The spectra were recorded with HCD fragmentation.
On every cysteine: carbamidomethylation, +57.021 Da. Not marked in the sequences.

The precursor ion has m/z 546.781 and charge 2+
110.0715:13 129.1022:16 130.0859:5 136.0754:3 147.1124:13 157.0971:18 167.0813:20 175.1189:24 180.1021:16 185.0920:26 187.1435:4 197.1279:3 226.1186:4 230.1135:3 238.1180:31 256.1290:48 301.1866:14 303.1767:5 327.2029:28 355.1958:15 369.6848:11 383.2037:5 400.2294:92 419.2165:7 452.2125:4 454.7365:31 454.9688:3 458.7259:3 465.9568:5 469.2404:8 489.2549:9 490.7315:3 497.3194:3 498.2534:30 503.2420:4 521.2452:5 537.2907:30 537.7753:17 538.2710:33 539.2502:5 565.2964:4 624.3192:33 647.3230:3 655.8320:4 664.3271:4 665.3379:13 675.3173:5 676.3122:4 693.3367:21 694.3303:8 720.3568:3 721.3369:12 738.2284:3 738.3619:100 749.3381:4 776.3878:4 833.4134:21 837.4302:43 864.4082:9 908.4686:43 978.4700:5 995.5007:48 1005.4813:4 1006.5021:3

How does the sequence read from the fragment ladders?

Precursor record: m/z 546.781 | charge 2+ | neutral mass 1091.547 Da.

For the y series, read from the C-terminus and start from water plus a proton (19.018):
y1 175.1189: +156.1011 = R
y2 303.1767: +128.0578 = Q
y3 400.2294: +97.0527 = P
y4 537.2907: +137.0613 = H
y5 624.3192: +87.0285 = S
y6 738.3619: +114.0427 = N
y7 837.4302: +99.0683 = V
y8 908.4686: +71.0384 = A
y9 995.5007: +87.0321 = S
Taking the last y ion from MH+ leaves 97.05 = P

b-ion series, N-terminus onward, starting at 1.007 (a proton):
b2 185.0920: +184.0847 = a mass that would fit P + S
b3 256.1290: +71.0370 = A
b4 355.1958: +99.0668 = V
b5 469.2404: +114.0446 = N
b7 693.3367: +224.0963 = a mass that would fit H + S
Mass difference, last b ion to MH+ minus H2O: 381.21 = an unassigned stretch

Answer: the peptide is PSAVNSHPQR, with calculated mass 1091.547 Da.

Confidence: 99%
Peak identities: 175.1189 -> y1, 303.1767 -> y2, 400.2294 -> y3, 537.2907 -> y4, 624.3192 -> y5, 738.3619 -> y6, 369.6848 -> y6^2, 837.4302 -> y7, 419.2165 -> y7^2, 908.4686 -> y8, 454.7365 -> y8^2, 995.5007 -> y9, 498.2534 -> y9^2, 185.0920 -> b2, 256.1290 -> b3, 355.1958 -> b4, 469.2404 -> b5, 693.3367 -> b7, 383.2037 -> y3-NH3, 720.3568 -> y6-H2O, 721.3369 -> y6-NH3, 978.4700 -> y9-NH3, 167.0813 -> b2-H2O, 238.1180 -> b3-H2O, 452.2125 -> b5-NH3, 539.2502 -> b6-NH3, 675.3173 -> b7-H2O, 157.0971 -> a2, 327.2029 -> a4, 665.3379 -> a7, 537.7753 -> prec-H2O^2, 538.2710 -> prec-NH3^2, 226.1186 -> int(PQ), 110.0715 -> immonium H